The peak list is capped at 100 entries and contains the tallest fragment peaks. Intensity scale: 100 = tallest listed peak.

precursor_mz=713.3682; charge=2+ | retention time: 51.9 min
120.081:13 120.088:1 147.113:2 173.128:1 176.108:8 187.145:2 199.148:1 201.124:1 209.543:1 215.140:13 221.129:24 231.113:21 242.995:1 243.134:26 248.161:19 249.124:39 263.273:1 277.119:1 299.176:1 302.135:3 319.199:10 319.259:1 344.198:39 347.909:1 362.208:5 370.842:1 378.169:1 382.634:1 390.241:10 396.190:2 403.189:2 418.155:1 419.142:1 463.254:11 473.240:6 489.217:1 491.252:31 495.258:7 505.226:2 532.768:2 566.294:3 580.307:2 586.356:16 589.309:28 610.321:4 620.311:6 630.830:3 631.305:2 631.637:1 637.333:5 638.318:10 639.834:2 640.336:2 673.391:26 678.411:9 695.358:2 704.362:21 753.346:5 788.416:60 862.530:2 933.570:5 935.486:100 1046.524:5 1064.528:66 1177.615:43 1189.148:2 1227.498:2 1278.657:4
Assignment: FTLEFDSPVAATK
Estimated confidence: 0.99
Molecular formula: C66H100N14O21
Theoretical neutral mass: 1424.7187 Da
Error: +2.2 ppm
Cleavages seen: 10 of 12
From protein: Ameloblastin (AMBN, Q9NP70)
Residues whose order the peaks leave open: P8-A10
Identified fragments: Imm-F at 120.08; y1 at 147.11; internal TL-CO at 187.15; internal TL at 215.14; a2 at 221.13; b2-H2O at 231.11; internal LE at 243.13; y2 at 248.16; b2 at 249.12; internal EF at 277.12; y3 at 319.20; b3-H2O at 344.20; b3 at 362.21; a4 at 463.25; b4-H2O at 473.24; b4 at 491.25; y10++ at 532.77; y11-H2O++ at 580.31; y6 at 586.36; y11++ at 589.31; a5 at 610.32; b5-H2O at 620.31; y12-H2O++ at 630.83; b5 at 638.32; y12++ at 639.83; y12++ 13C at 640.34; y7 at 673.39; parent-H2O++ at 704.36; b6 at 753.35; y8 at 788.42; y9 at 935.49; y10-H2O at 1046.52; y10 at 1064.53; y11 at 1177.62; y12 at 1278.66

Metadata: The sample was sourced from Homo sapiens. The technique used to fragment the peptides was HCD.